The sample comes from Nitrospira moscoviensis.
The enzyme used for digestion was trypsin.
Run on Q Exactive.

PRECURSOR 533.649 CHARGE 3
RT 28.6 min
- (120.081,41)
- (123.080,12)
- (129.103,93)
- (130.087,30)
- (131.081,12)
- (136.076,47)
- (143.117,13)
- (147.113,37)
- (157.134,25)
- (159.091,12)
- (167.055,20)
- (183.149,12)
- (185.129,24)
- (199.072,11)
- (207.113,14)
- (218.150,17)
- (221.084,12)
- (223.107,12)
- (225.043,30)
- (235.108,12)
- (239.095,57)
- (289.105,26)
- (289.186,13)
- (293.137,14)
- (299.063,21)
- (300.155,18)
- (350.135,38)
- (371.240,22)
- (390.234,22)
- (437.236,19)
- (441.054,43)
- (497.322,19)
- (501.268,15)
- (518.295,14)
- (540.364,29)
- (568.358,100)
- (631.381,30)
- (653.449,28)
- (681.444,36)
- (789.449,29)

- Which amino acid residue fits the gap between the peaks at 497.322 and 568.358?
  The spacing of 71.036 matches alanine (A), whose residue mass is 71.037.

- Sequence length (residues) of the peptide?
  Residues: 16.

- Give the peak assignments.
  147.113,y1
218.150,y2
289.186,y3
390.234,y4
518.295,y5
631.381,y6
789.449,y8
497.322,b5
568.358,b6
681.444,b7
129.103,y1-H2O
130.087,y1-NH3
501.268,y5-NH3
540.364,a6
653.449,a7

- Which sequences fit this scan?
  ARVIGAIESALQTAAK, near certain, 99%

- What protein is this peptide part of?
  Transcription termination/antitermination protein NusA (nusA, A0A0K2GIS2), residues 21 to 36.